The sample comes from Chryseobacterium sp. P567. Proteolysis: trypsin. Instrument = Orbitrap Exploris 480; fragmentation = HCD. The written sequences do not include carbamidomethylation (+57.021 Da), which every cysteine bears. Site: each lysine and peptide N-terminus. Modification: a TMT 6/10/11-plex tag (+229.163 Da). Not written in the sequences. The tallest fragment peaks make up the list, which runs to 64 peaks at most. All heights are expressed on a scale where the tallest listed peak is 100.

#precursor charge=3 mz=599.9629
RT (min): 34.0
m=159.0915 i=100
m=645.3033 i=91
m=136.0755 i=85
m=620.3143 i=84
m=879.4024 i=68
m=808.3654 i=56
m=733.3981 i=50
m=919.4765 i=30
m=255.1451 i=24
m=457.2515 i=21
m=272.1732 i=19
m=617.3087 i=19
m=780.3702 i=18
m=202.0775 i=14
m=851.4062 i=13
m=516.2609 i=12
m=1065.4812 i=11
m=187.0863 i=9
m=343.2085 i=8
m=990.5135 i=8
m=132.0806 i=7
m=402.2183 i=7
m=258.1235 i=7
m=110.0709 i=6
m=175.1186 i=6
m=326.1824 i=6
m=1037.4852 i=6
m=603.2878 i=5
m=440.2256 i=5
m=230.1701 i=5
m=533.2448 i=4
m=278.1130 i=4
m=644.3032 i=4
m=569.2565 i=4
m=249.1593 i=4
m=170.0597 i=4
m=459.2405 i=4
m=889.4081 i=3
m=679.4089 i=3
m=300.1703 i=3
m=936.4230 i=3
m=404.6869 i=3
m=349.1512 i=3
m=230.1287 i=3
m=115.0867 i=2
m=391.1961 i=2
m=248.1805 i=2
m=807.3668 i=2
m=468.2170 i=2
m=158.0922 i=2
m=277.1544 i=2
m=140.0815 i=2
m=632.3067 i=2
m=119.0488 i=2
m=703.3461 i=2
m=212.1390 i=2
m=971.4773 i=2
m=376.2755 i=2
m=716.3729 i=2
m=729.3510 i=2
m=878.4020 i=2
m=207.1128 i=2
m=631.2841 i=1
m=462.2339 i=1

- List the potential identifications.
  1. GDGGEYAWIYNAPR [confident]

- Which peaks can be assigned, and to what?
  175.1186 is y(1), 272.1732 is y(2), 343.2085 is y(3), 457.2515 is y(4), 620.3143 is y(5), 733.3981 is y(6), 919.4765 is y(7), 990.5135 is y(8), 402.2183 is b(2), 459.2405 is b(3), 516.2609 is b(4), 645.3033 is b(5), 808.3654 is b(6), 879.4024 is b(7), 1065.4812 is b(8), 158.0922 is y(1)-17, 255.1451 is y(2)-17, 326.1824 is y(3)-17, 440.2256 is y(4)-17, 603.2878 is y(5)-17, 716.3729 is y(6)-17, 617.3087 is a(5), 780.3702 is a(6), 851.4062 is a(7), 1037.4852 is a(8), 230.1287 is AW-28 internal, 249.1593 is IY-28 internal, 258.1235 is AW internal, 277.1544 is IY internal, 278.1130 is YN internal, 300.1703 is WI internal, 349.1512 is YNA internal, 391.1961 is IYN internal, 462.2339 is IYNA internal, 136.0755 is imm(Y), 159.0915 is imm(W), 230.1701 is whole tag

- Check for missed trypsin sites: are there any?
  None were missed.

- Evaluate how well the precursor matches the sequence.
  Calc. m/z 599.9634, error -0.9 ppm.

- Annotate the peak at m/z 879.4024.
  m/z 879.4024 is due to b(7), that is, the first 7 residues (GDGGEYA), charge 1+.

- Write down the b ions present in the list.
  b2, b3, b4, b5, b6, b7 and b8.